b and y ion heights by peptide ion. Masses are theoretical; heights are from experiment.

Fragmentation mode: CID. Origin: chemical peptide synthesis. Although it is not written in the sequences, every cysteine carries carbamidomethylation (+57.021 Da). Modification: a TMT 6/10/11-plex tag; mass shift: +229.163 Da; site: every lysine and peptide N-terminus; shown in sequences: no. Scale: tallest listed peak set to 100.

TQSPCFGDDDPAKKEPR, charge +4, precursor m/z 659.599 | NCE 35
272.172 : 19.0 = y2
428.612 : 100.0 = y7+++
459.276 : 2.0 = b2
466.954 : 15.0 = y8+++
505.296 : 13.0 = y9+++
546.308 : 7.0 = b3
562.646 : 2.0 = y11+++
611.668 : 2.0 = y12+++
642.414 : 11.0 = y7++
643.361 : 2.0 = b4
697.363 : 5.0 = y14+++
699.927 : 3.0 = y8++
726.374 : 1.0 = y15+++
745.728 : 1.0 = b14+++
757.441 : 2.0 = y9++
758.472 : 2.0 = y4
788.742 : 60.0 = b15+++
803.392 : 5.0 = b5
814.954 : 2.0 = y10++
821.093 : 2.0 = b16+++
843.465 : 9.0 = y11++
916.999 : 6.0 = y12++
997.014 : 1.0 = y13++
1122.509 : 3.0 = b8
1237.536 : 3.0 = b9
1352.563 : 12.0 = b10

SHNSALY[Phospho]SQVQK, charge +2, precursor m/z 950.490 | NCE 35
317.202 : 10.0 = b1
376.276 : 100.0 = y1
454.261 : 15.0 = b2
504.334 : 40.0 = y2
541.747 : 3.0 = b7++
568.304 : 25.0 = b3
585.263 : 5.0 = b8++
603.403 : 35.0 = y3
623.326 : 3.0 = y8++
649.292 : 5.0 = b9++
655.336 : 28.0 = b4
698.827 : 11.0 = b10++
726.373 : 31.0 = b5
731.461 : 17.0 = y4
762.856 : 9.0 = b11++
792.393 : 9.0 = y11++
818.493 : 54.0 = y5
839.457 : 44.0 = b6
1061.523 : 31.0 = y6
1082.487 : 24.0 = b7
1169.519 : 4.0 = b8
1174.607 : 33.0 = y7
1245.644 : 33.0 = y8
1297.578 : 23.0 = b9
1332.676 : 28.0 = y9
1396.646 : 45.0 = b10
1446.719 : 18.0 = y10
1524.705 : 33.0 = b11
1583.778 : 11.0 = y11

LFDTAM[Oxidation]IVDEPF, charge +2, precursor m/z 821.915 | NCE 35
263.139 : 34.0 = y2
392.182 : 2.0 = y3
490.323 : 1.0 = b2
507.209 : 6.0 = y4
605.350 : 1.0 = b3
606.277 : 7.0 = y5
706.397 : 2.0 = b4
719.361 : 3.0 = y6
777.434 : 5.0 = b5
866.396 : 2.0 = y7
924.470 : 13.0 = b6
1037.554 : 22.0 = b7
1038.481 : 8.0 = y9
1136.622 : 34.0 = b8
1251.649 : 7.0 = b9
1380.692 : 100.0 = b10

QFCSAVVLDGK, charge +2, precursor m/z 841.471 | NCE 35
358.229 : 15.0 = b1
376.276 : 4.0 = y1
433.297 : 100.0 = y2
505.297 : 8.0 = b2
548.324 : 14.0 = y3
661.408 : 24.0 = y4
665.328 : 12.0 = b3
752.360 : 10.0 = b4
760.477 : 25.0 = y5
823.397 : 25.0 = b5
859.545 : 10.0 = y6
922.465 : 33.0 = b6
930.582 : 9.0 = y7
1017.614 : 13.0 = y8
1021.534 : 35.0 = b7
1134.618 : 14.0 = b8
1177.645 : 13.0 = y9
1249.645 : 84.0 = b9
1306.666 : 3.0 = b10
1324.713 : 21.0 = y10

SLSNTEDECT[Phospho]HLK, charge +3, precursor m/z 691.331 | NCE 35
245.184 : 4.0 = y2++
313.713 : 44.0 = y3++
317.202 : 5.0 = b1
376.276 : 100.0 = y1
404.220 : 3.0 = y4++
430.286 : 8.0 = b2
484.235 : 10.0 = y5++
489.360 : 75.0 = y2
517.318 : 10.0 = b3
548.757 : 28.0 = y6++
606.270 : 39.0 = y7++
626.419 : 28.0 = y3
631.361 : 13.0 = b4
670.791 : 66.0 = y8++
721.315 : 12.0 = y9++
732.409 : 13.0 = b5
778.337 : 27.0 = y10++
792.316 : 34.0 = b11++
807.433 : 3.0 = y4
821.853 : 7.0 = y11++
848.858 : 29.0 = b12++
861.452 : 38.0 = b6
878.395 : 8.0 = y12++
967.463 : 2.0 = y5
976.478 : 90.0 = b7
1105.521 : 29.0 = b8
1211.533 : 1.0 = y7
1265.552 : 10.0 = b9

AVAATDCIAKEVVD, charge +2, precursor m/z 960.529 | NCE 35
301.207 : 4.0 = b1
400.276 : 9.0 = b2
471.313 : 9.0 = b3
542.350 : 7.0 = b4
643.398 : 4.0 = b5
725.376 : 2.0 = y11++
730.421 : 28.0 = b10++
758.425 : 22.0 = b6
760.895 : 3.0 = y12++
794.942 : 60.0 = b11++
818.482 : 7.0 = y5
844.476 : 100.0 = b12++
889.519 : 9.0 = y6
894.010 : 90.0 = b13++
918.455 : 10.0 = b7
1002.603 : 2.0 = y7
1031.539 : 5.0 = b8
1102.576 : 5.0 = b9
1162.634 : 16.0 = y8
1277.661 : 5.0 = y9
1378.708 : 5.0 = y10
1449.746 : 5.0 = y11
1459.834 : 1.0 = b10
1520.783 : 5.0 = y12
1619.851 : 2.0 = y13

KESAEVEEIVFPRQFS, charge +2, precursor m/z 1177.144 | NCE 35
537.278 : 4.3 = y4
561.801 : 2.2 = y9++
587.428 : 34.8 = b1
626.322 : 3.3 = y10++
634.331 : 47.8 = y5
675.856 : 3.3 = y11++
680.872 : 59.8 = b8++
716.471 : 37.0 = b2
737.414 : 34.8 = b9++
740.378 : 3.3 = y12++
775.896 : 8.7 = y13++
781.399 : 45.7 = y6
786.948 : 19.6 = b10++
803.503 : 13.0 = b3
819.412 : 3.3 = y14++
860.482 : 13.0 = b11++
874.540 : 21.7 = b4
880.468 : 27.2 = y7
883.933 : 2.2 = y15++
909.008 : 5.4 = b12++
987.059 : 51.1 = b13++
993.552 : 73.9 = y8
1003.582 : 66.3 = b5
1051.088 : 30.4 = b14++
1102.651 : 44.6 = b6
1122.594 : 59.8 = y9
1124.623 : 100.0 = b15++
1231.693 : 64.1 = b7
1251.637 : 28.3 = y10
1350.705 : 44.6 = y11
1360.736 : 80.4 = b8
1473.820 : 56.5 = b9
1479.748 : 12.0 = y12
1550.785 : 17.4 = y13
1572.889 : 76.1 = b10
1637.817 : 44.6 = y14
1719.957 : 52.2 = b11
1766.859 : 27.2 = y15
1817.010 : 2.2 = b12

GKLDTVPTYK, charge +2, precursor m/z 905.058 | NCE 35
376.276 : 14.0 = y1
487.308 : 2.0 = b5++
536.842 : 4.0 = b6++
539.339 : 12.0 = y2
635.892 : 3.0 = b8++
640.387 : 2.0 = y3
644.450 : 11.0 = b2
717.424 : 3.0 = b9++
737.440 : 100.0 = y4
757.534 : 8.0 = b3
761.966 : 5.0 = y9++
836.508 : 8.0 = y5
872.561 : 86.0 = b4
937.556 : 51.0 = y6
973.608 : 16.0 = b5
1052.583 : 9.0 = y7
1072.677 : 59.0 = b6
1165.667 : 7.0 = y8
1270.777 : 4.0 = b8
1433.840 : 10.0 = b9

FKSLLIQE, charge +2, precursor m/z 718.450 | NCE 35
276.119 : 2.0 = y2
377.239 : 1.0 = b1
389.203 : 1.0 = y3
467.810 : 26.0 = b4++
502.287 : 1.0 = y4
524.352 : 71.0 = b5++
580.894 : 77.0 = b6++
644.923 : 100.0 = b7++
702.403 : 1.0 = y6
734.497 : 3.0 = b2
821.529 : 2.0 = b3
934.613 : 7.0 = b4
1047.697 : 15.0 = b5
1059.661 : 3.0 = y7
1160.781 : 18.0 = b6

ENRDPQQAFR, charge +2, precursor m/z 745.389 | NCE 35
322.187 : 4.7 = y2
359.213 : 12.5 = b1
393.224 : 6.2 = y3
473.256 : 23.4 = b2
485.251 : 1.6 = b6++
509.265 : 1.6 = y8++
521.283 : 7.8 = y4
549.281 : 9.4 = b7++
566.286 : 100.0 = y9++
584.799 : 10.9 = b8++
629.357 : 50.0 = b3
649.342 : 12.5 = y5
658.333 : 32.8 = b9++
746.394 : 3.1 = y6
861.421 : 18.8 = y7
969.495 : 3.1 = b6
1017.522 : 3.1 = y8
1097.554 : 3.1 = b7
1131.565 : 7.8 = y9
1168.591 : 3.1 = b8
1315.659 : 18.8 = b9

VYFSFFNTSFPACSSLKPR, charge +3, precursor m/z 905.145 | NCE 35
272.172 : 3.0 = y2
315.218 : 1.0 = y3++
329.239 : 11.0 = b1
371.760 : 1.0 = y4++
415.276 : 2.0 = y5++
458.793 : 2.0 = y6++
492.302 : 13.0 = b2
538.808 : 4.0 = y7++
574.326 : 2.0 = y8++
622.853 : 76.0 = y9++
629.430 : 7.0 = y3
639.370 : 16.0 = b3
696.387 : 26.0 = y10++
726.402 : 22.0 = b4
739.903 : 12.0 = y11++
742.514 : 5.0 = y4
790.427 : 19.0 = y12++
829.546 : 9.0 = y5
847.448 : 10.0 = y13++
873.471 : 40.0 = b5
916.578 : 12.0 = y6
920.982 : 8.0 = y14++
994.517 : 8.0 = y15++
1020.539 : 31.0 = b6
1038.033 : 9.0 = y16++
1076.608 : 12.0 = y7
1111.567 : 16.0 = y17++
1134.582 : 12.0 = b7
1147.646 : 11.0 = y8
1193.099 : 39.0 = y18++
1221.632 : 17.0 = b17++
1235.630 : 8.0 = b8
1244.698 : 100.0 = y9
1270.158 : 6.0 = b18++
1322.662 : 8.0 = b9
1391.767 : 11.0 = y10
1469.730 : 6.0 = b10
1478.799 : 8.0 = y11
1579.846 : 3.0 = y12
1693.889 : 2.0 = y13